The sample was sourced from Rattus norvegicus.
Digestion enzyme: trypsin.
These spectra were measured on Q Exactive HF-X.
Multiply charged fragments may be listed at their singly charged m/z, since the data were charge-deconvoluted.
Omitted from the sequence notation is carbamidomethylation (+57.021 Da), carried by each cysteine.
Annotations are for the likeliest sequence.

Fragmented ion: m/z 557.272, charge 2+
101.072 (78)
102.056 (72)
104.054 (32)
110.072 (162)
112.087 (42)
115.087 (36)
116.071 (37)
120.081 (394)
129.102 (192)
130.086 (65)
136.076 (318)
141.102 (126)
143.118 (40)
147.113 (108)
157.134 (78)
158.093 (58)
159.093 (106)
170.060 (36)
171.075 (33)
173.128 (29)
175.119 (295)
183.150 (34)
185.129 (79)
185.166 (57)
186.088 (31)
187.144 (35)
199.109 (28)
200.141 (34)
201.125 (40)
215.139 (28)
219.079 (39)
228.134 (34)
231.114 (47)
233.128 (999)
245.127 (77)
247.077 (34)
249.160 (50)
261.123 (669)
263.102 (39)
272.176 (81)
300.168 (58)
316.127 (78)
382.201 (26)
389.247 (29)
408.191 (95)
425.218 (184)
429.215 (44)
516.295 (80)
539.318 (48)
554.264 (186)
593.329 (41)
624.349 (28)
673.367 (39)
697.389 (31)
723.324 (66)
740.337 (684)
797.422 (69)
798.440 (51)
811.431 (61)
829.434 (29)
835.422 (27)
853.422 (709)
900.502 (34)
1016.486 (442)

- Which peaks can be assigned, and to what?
  imm E 102.056; imm R-NH3 112.087; imm Y 136.076; y1-NH3 158.093; imm W 159.093; y1 175.119; a2 233.128; y2-NH3 245.127; b2 261.123; IW-CO internal 272.176; IW internal 300.168; WE internal 316.127; y3-NH3 408.191; y3 425.218; IWE internal 429.215; y5 740.337; y6 853.422; y7 1016.486

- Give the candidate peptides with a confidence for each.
  PYIWEYSR
Probability: 99%

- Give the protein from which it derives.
  Bifunctional glutamate/proline--tRNA ligase (Eprs1, A0A8I6GJ92), residues 418 to 425; it is shared, with other genes numbering 1.

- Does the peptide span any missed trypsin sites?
  No missed sites.

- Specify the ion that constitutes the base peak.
  Ion: a2. m/z: 233.128. Corresponds to the first 2 residues (PY), charge 1+, minus CO.